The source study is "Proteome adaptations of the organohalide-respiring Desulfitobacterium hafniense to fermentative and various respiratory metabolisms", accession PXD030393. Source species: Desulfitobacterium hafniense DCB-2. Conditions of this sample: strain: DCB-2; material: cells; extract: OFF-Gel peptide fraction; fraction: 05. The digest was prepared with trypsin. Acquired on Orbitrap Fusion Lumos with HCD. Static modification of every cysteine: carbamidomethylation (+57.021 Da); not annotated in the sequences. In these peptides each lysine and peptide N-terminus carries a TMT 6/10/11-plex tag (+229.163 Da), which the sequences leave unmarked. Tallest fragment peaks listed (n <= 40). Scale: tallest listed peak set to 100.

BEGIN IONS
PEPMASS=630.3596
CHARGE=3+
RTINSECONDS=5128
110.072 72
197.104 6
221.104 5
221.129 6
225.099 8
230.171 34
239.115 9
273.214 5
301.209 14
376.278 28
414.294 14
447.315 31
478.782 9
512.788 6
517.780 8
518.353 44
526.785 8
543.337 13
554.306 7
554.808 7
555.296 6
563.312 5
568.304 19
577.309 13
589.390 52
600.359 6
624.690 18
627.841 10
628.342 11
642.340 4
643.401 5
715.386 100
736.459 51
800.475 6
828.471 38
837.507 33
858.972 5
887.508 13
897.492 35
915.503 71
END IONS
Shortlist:
- AIEGDLSHTFAAAK - near certain, 99%
Mods: only the fixed ones | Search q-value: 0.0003 | From protein: Arylsulfotransferase (Dhaf_0171, B8FZF6) | Position in protein: 70-83 | Species: Desulfitobacterium hafniense | Order not shown by the fragments: none
Ion assignments: 110.072 is imm H, 197.104 is int SH-CO, 221.104 is int HT-H2O, 225.099 is int SH, 230.171 is cleaved tag, 239.115 is int HT, 273.214 is a1, 301.209 is b1, 376.278 is y1, 414.294 is b2, 447.315 is y2, 478.782 is y7-H2O^2, 517.780 is b8-H2O^2, 518.353 is y3, 526.785 is b8^2, 543.337 is b3, 568.304 is b9-H2O^2, 577.309 is b9^2, 589.390 is y4, 600.359 is b4, 624.690 is p-NH3^3, 715.386 is b5, 736.459 is y5, 800.475 is a6, 828.471 is b6, 837.507 is y6, 887.508 is a7, 897.492 is b7-H2O, 915.503 is b7